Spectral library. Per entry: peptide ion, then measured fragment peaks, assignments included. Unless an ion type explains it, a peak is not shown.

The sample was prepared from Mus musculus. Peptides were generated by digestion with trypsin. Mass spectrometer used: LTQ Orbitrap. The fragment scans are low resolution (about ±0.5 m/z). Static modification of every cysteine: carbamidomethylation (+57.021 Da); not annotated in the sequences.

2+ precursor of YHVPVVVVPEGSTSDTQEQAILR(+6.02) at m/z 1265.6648
(400.2, 10) "b(3)"
(401.1, 1) "b(3) isotope"
(596.2, 2) "b(5)"
(606.4, 1) "y(5)"
(695.4, 6) "b(6)"
(696.3, 1) "b(6) isotope"
(794.3, 14) "b(7)"
(795.3, 3) "b(7) isotope"
(819.3, 3) "y(15)++"
(893.3, 24) "b(8)"
(894.5, 5) "b(8) isotope"
(964.5, 14) "y(8)"
(965.5, 3) "y(8) isotope"
(1065.9, 4) "y(20)++"
(1115.5, 3) "y(21)++"
(1119.5, 4) "b(10)"
(1166.5, 2) "y(10)"
(1411.7, 8) "y(13)"
(1412.6, 2) "y(13) isotope"
(1566.7, 7) "b(15)"
(1567.6, 4) "b(15) isotope"
(1619.7, 4) "y(15)-H2O"
(1620.6, 4) "y(15)-H2O isotope"
(1637.8, 100) "y(15)"
(1638.9, 39) "y(15) isotope"
(1736.9, 28) "y(16)"
(1738.0, 9) "y(16) isotope"
(1835.8, 14) "y(17)"
(1836.9, 9) "y(17) isotope"
(1924.9, 2) "b(18)"
(1935.0, 6) "y(18)"
(1935.9, 3) "y(18) isotope"
Assignment confidence: secure, 99%

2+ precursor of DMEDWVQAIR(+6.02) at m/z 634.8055
(493.3, 12) "y(4)"
(592.5, 10) "y(5)"
(625.9, 100) "parent-H2O++"
(677.2, 6) "b(5)"
(776.2, 10) "b(6)"
(1022.5, 10) "y(8)"
(1088.4, 26) "b(9)"
Assignment confidence: probable, 95%

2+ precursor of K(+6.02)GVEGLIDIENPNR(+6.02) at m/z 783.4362
(392.4, 10) "y(3) or a(4)"
(506.3, 45) "y(4)"
(572.3, 6) "b(6)-H2O"
(590.5, 18) "b(6)"
(635.4, 17) "y(5)"
(748.5, 100) "y(6)"
(749.5, 14) "y(6) isotope"
(774.3, 41) "parent-H2O++"
(800.6, 7) "b(8)-H2O"
(818.5, 30) "b(8)"
(863.5, 47) "y(7)"
(864.6, 8) "y(7) isotope"
(931.7, 7) "b(9)"
(976.5, 51) "y(8)"
(1060.6, 22) "b(10)"
(1146.7, 32) "y(10)"
(1174.5, 10) "b(11)"
(1275.8, 13) "y(11)"
(1431.7, 20) "y(13)"
Assignment confidence: secure, 99%

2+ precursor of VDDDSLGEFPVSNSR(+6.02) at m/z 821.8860
(469.3, 22) "y(4)"
(514.1, 11) "b(5)-H2O"
(627.2, 6) "b(6)-H2O"
(645.4, 12) "b(6)"
(665.5, 64) "y(6)"
(812.5, 100) "y(7)"
(831.4, 6) "b(8)"
(960.4, 20) "b(9)-H2O"
(978.4, 26) "b(9)"
(998.4, 46) "y(9)"
(1111.7, 9) "y(10)"
(1156.6, 8) "b(11)-H2O"
(1174.5, 13) "b(11)"
(1198.7, 6) "y(11)"
Assignment confidence: secure, 99%

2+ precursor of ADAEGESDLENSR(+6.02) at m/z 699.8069
(258.0, 5) "b(3)"
(268.2, 6) "y(2)"
(359.3, 6) "a(4)"
(369.2, 7) "b(4)-H2O"
(382.4, 24) "y(3)"
(387.3, 13) "b(4)"
(444.2, 3) "b(5)"
(493.3, 3) "y(4)-H2O"
(511.3, 41) "y(4)"
(555.2, 11) "b(6)-H2O"
(571.3, 10) "y(10)++"
(573.3, 23) "b(6)"
(598.0, 13) "y(11)-H2O++"
(606.3, 6) "y(5)-H2O"
(606.9, 30) "y(11)++"
(624.5, 24) "y(5)"
(642.3, 6) "b(7)-H2O"
(660.3, 12) "b(7)"
(664.3, 3) "y(12)++"
(690.8, 66) "parent-H2O++"
(739.4, 31) "y(6)"
(757.4, 4) "b(8)-H2O"
(775.2, 12) "b(8)"
(808.5, 3) "y(7)-H2O"
(809.4, 4) "y(7)-NH3"
(826.4, 95) "y(7)"
(870.4, 11) "b(9)-H2O"
(888.3, 20) "b(9)"
(937.5, 2) "y(8)-H2O"
(955.6, 22) "y(8)"
(994.5, 8) "y(9)-H2O"
(999.3, 9) "b(10)-H2O"
(1012.5, 100) "y(9)"
(1017.4, 22) "b(10)"
(1113.6, 3) "b(11)-H2O"
(1131.4, 9) "b(11)"
(1141.7, 10) "y(10)"
(1212.7, 2) "y(11)"
(1218.5, 4) "b(12)"
Assignment confidence: secure, 99%